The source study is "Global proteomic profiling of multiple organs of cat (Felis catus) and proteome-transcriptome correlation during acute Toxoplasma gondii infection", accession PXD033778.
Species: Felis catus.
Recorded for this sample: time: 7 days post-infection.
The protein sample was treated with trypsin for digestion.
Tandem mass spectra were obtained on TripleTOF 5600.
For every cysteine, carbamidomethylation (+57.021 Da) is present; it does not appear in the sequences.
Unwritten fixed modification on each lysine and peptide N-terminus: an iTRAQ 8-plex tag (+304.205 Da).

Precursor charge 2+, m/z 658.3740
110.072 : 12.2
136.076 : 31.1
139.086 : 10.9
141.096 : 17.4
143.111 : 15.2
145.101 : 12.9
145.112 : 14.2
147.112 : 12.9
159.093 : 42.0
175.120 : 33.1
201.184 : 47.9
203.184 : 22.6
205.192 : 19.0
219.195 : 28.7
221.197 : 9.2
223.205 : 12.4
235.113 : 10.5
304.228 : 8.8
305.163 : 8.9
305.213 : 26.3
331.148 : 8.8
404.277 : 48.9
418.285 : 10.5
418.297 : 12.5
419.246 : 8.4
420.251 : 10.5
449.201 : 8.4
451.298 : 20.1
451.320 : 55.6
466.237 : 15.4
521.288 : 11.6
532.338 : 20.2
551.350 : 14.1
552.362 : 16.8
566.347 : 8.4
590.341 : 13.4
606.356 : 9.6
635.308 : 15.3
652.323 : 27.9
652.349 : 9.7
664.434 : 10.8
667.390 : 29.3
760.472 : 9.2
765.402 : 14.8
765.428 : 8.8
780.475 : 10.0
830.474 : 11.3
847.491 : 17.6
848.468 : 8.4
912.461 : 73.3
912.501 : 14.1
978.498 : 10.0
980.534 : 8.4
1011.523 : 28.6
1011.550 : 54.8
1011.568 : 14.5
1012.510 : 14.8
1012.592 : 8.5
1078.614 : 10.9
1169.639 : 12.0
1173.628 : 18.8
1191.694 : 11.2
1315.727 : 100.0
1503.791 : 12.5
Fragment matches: 175.120 -> y1 +R, 466.237 -> y4 +GSF, 652.323 -> y5 +W, 765.402 -> y6 +L, 912.461 -> y7 +F, 404.277 -> b1 +V, 551.350 -> b2 +F, 664.434 -> b3 +L, 305.163 -> y2-NH3, 159.093 -> immonium W, 305.213 -> cleaved tag
Leading candidate: VFLWGSFR
Reliability: near certain, 99%
Modifications: only the fixed ones | Theoretical neutral mass: 1314.7391 Da | Precursor error: -4.3 ppm | Matched intensity: 25% | Bond coverage: 5 of 7 | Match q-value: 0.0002